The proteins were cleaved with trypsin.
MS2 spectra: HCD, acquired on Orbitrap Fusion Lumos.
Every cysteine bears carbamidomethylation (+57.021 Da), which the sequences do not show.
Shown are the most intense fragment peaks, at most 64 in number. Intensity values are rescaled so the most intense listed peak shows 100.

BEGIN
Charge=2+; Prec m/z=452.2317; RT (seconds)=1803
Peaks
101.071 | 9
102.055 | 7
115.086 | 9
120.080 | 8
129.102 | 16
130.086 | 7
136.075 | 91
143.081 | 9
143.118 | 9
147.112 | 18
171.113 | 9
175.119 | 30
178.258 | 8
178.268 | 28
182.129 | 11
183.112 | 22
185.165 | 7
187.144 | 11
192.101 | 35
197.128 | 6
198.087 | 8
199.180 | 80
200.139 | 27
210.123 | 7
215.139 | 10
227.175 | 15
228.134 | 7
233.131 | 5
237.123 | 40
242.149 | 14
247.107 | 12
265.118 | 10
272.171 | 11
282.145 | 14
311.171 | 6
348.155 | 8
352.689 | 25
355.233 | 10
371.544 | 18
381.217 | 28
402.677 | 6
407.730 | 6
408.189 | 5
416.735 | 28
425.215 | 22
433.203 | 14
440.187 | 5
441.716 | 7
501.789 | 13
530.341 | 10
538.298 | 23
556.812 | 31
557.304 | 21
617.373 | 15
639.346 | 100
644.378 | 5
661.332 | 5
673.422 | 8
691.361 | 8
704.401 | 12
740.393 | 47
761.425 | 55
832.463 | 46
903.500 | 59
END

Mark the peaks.
175.119	y1
425.215	y3
538.298	y4
639.346	y5
740.393	y6
265.118	b2
408.189	y3-NH3
311.171	y5-H2O++
247.107	b2-H2O
348.155	b3-H2O
237.123	a2
136.075	Y immonium

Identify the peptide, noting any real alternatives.
1. YTTLSYR 0.99
Probably mixed in: LIQVAAGSSNLKR/3 at m/z 452.94, with b2 227.175, b3 355.233, y4 530.341, y5 617.373, y6 704.401, y7 761.425, y8 832.463, y9 903.500